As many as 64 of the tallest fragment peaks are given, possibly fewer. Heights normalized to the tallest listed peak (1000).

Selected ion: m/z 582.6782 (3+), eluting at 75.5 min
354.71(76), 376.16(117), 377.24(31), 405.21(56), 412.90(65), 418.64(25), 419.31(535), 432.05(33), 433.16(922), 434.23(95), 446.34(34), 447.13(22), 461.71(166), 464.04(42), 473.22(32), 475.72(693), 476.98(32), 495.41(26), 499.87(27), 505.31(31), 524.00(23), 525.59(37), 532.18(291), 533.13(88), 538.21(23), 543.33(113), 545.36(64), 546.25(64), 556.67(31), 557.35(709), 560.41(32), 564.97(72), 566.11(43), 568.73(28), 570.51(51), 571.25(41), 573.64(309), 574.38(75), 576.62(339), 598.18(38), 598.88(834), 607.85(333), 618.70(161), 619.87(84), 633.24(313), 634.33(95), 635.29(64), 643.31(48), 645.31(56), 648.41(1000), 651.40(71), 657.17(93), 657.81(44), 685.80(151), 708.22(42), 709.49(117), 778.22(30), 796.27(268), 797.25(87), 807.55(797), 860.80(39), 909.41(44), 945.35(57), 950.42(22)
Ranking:
#1 [TMT6plex]-DLIHEIYTVGK[TMT6plex], 99%
PTMs: a TMT 6/10/11-plex tag on the N-terminus and a TMT 6/10/11-plex tag on K11
Calculated monoisotopic mass: 1745.0129 Da
Precursor error: -0.1 ppm
Explained intensity: 69%
Bonds covered: 8 of 10
Protein: Large ribosomal subunit protein uL30 (RPL7, P18124)
Neutral mass: 1745.013 Da
Termini: one end was not made by the enzyme
Interpreted peaks:
y1: 376.16
y1 13C: 377.24
b5++: 419.31
y2: 433.16
y2 13C: 434.23
b6++: 475.72
y3: 532.18
y3 13C: 533.13
b7++: 557.35
b3: 571.25
precursor-H2O+++: 576.62
b8-H2O++: 598.88
b8++: 607.85
y4: 633.24
y4 13C: 634.33
b9-H2O++: 648.41
b9++: 657.17
b10++: 685.80
b4: 708.22
y5: 796.27
y5 13C: 797.25
y6: 909.41
b6: 950.42

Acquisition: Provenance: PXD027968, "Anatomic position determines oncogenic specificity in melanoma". The sample originates from Homo sapiens. Conditions of this sample: strain: WM3918; material: melanoma cells; genotype: CRKL overexpression; extract: anti-V5 immunoprecipitation; multiplexed groups: V5-tagged CRKL bait (6 replicates) and untagged CRKL control (5 replicates). Enzymatic digestion was performed using trypsin. These are CID spectra acquired on Orbitrap Fusion Lumos. Fragment tolerance: 0.5 m/z.